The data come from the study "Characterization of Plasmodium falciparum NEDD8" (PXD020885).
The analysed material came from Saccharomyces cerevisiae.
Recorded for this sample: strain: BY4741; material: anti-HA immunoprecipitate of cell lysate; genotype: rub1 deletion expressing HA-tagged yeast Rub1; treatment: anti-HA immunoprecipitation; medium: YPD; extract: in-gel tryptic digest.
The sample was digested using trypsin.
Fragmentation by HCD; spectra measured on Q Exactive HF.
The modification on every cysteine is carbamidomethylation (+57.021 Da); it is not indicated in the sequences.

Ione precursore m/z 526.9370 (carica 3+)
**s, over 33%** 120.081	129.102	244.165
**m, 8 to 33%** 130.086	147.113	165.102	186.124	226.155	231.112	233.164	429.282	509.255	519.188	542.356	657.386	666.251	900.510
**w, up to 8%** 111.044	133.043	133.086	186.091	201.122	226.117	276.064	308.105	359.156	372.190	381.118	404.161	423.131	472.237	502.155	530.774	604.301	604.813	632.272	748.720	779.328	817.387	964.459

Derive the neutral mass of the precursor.
Taking the proton mass 1.00728 off the m/z and then multiplying by 3 gives 1577.789 Da.

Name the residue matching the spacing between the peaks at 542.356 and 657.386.
Peak-to-peak difference 115.030; matches aspartate (D), residue mass 115.027.

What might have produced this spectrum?
[-17.0265]-QFLFCDKDIGKPK (prob. 99%)

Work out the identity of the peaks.
y1 = 147.11 | y2 = 244.17 | y4 = 429.28 | y5 = 542.36 | y6 = 657.39 | y8 = 900.51 | y9++ = 530.77 | y10++ = 604.30 | b3 = 372.19 | y1-H2O = 129.10 | y1-NH3 = 130.09 | y2-H2O = 226.16 | a2 = 231.11 | int GK = 186.12 | int CD = 276.06 | int FC = 308.11 | int DKD = 359.16 | int FCD = 423.13 | int DKDI = 472.24 | int CDKD = 519.19 | imm(F) = 120.08 | imm(C(cam)) = 133.04